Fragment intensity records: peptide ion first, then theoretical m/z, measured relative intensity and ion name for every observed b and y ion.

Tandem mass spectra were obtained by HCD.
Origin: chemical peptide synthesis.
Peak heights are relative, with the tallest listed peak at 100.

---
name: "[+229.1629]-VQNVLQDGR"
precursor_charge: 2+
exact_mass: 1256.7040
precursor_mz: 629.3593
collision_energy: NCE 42
productMz: [175.119,232.140,329.239,347.167,457.297,475.226,571.340,588.310,670.409,687.378,783.493,801.421,911.551,1026.578]
i: [29,100,18,22,15,4,32,3,22,2,9,1,1,4]
assignment: ["y1+","y2+","b1+","y3+","b2+","y4+","b3+","y5+","b4+","y6+","b5+","y7+","b6+","b7+"]

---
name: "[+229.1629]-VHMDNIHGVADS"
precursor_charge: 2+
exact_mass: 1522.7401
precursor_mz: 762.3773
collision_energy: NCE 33
productMz: [221.077,292.114,329.239,448.204,466.298,470.250,538.779,567.290,585.263,597.338,616.824,652.343,709.856,712.365,812.390,826.408,939.492,1058.457,1076.551,1195.516]
i: [2,2,10,1,7,11,36,100,16,3,32,16,27,15,2,30,43,1,5,3]
assignment: ["y2+","y3+","b1+","y5+","b2+","b6++","b7++","b8++","y6+","b3+","b9++","b10++","b11++","b4+","y8+","b5+","b6+","y10+","b7+","y11+"]

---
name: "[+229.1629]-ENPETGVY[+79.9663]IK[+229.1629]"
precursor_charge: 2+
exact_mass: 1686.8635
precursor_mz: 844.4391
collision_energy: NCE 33
productMz: [359.213,376.276,473.256,489.360,570.308,608.315,665.336,699.351,732.389,800.399,831.458,857.420,888.479,956.489,989.527,1118.570,1199.518,1215.622,1312.602,1329.665]
i: [58,58,100,15,5,5,3,32,22,23,8,11,30,15,22,4,7,32,10,8]
assignment: ["b1+","y1+","b2+","y2+","b3+","y8++","y9++","b4+","y3+","b5+","y4+","b6+","y5+","b7+","y6+","y7+","b8+","y8+","b9+","y9+"]

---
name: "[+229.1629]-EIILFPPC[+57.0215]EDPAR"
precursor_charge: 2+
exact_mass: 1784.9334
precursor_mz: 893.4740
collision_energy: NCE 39
productMz: [175.119,343.209,359.213,458.236,471.211,472.297,585.381,698.465,747.309,844.362,845.533,941.415,1088.483,1201.567,1314.651,1427.735]
i: [21,100,38,4,1,37,40,40,2,2,22,22,7,8,8,5]
assignment: ["y1+","y3+","b1+","y4+","y8++","b2+","b3+","b4+","y6+","y7+","b5+","y8+","y9+","y10+","y11+","y12+"]

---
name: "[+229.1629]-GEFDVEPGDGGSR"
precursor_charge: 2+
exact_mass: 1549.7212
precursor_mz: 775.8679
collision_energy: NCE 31
productMz: [175.119,262.151,287.192,319.172,376.194,416.234,491.221,563.303,645.295,678.330,774.338,777.398,873.406,906.441,988.433,1003.493,1060.515,1135.501,1175.542,1232.563,1264.544,1376.617]
i: [8,9,3,1,100,11,10,5,37,51,4,15,24,46,3,1,3,5,31,1,1,2]
assignment: ["y1+","y2+","b1+","y3+","y4+","b2+","y5+","b3+","y7+","b4+","y8+","b5+","y9+","b6+","y10+","b7+","b8+","y11+","b9+","b10+","y12+","b12+"]

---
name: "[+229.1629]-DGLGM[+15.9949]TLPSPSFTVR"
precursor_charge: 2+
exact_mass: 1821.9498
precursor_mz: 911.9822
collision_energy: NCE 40
productMz: [175.119,274.187,345.197,375.235,402.219,502.282,515.303,522.303,572.324,609.336,706.388,719.360,793.420,820.407,890.473,933.491,1003.557,1104.605,1117.576,1478.767]
i: [85,18,95,11,71,4,55,13,58,3,39,12,10,16,86,11,100,29,2,2]
assignment: ["y1+","y2+","b1+","y3+","b2+","y9++","b3+","y4+","b4+","y5+","y6+","b5+","y7+","b6+","y8+","b7+","y9+","y10+","b9+","y14+"]

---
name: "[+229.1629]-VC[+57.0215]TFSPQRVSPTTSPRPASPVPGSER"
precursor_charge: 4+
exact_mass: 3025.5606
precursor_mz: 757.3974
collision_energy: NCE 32
productMz: [175.119,273.138,304.162,329.239,489.269,498.759,545.268,545.953,590.317,603.319,625.336,644.336,652.853,660.020,668.852,677.693,696.369,719.376,733.723,735.057,737.385,741.389,744.895,762.734,764.068,769.900,795.419,813.091,818.426,824.417,828.107,845.943,846.773,860.458,861.942,879.465,889.459,899.458,900.117,908.476,911.476,951.490,996.511,1049.529]
i: [85,7,2,29,10,12,39,2,17,34,15,7,7,5,7,100,20,10,5,15,27,41,2,20,5,7,15,12,63,63,100,17,10,5,59,10,46,12,56,12,51,83,83,5]
assignment: ["y1+","y5++","y2+","b1+","b2+","y10++","y5+","y16+++","b3+","b8++","y12++","y6+","b9++","y19+++","y13++","b16+++","b10++","y14++","b18+++","y21+++","b4+","y7+","b11++","b19+++","y22+++","y15++","b12++","y23+++","y16++","b5+","b21+++","b13++","y24+++","b22+++","y17++","b23+++","b14++","y9+","y25+++","b24+++","y18++","b25+++","y10+","b7+"]